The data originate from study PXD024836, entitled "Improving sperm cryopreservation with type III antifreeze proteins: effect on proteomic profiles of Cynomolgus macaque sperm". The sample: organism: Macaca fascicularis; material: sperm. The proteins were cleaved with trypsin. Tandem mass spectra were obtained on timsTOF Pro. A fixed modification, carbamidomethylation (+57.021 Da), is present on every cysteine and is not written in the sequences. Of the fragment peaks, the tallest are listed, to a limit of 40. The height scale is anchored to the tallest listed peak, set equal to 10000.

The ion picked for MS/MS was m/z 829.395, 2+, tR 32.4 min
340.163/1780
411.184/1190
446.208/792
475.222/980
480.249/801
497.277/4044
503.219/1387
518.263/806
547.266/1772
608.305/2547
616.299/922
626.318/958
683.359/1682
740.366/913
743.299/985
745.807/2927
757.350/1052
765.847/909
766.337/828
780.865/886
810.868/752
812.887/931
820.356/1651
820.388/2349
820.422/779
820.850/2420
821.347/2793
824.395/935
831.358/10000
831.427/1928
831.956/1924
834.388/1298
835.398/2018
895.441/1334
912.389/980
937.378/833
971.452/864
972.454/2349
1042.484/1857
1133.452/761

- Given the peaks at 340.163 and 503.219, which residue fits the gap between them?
  Difference 163.056, in line with tyrosine (Y) (residue mass 163.063).

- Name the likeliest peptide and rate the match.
  PQNYLAHTWVADDK, 99%

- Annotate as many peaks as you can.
  - 820.388: precursor-H2O++
- 1042.484: y9+
- 340.163: b3+
- 547.266: y5+
- 503.219: b4+
- 834.388: y7+
- 475.222: a4+
- 824.395: b7+
- 616.299: b5+
- 780.865: y13++
- 971.452: y8+

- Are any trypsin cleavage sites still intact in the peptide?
  Missed cleavages: none.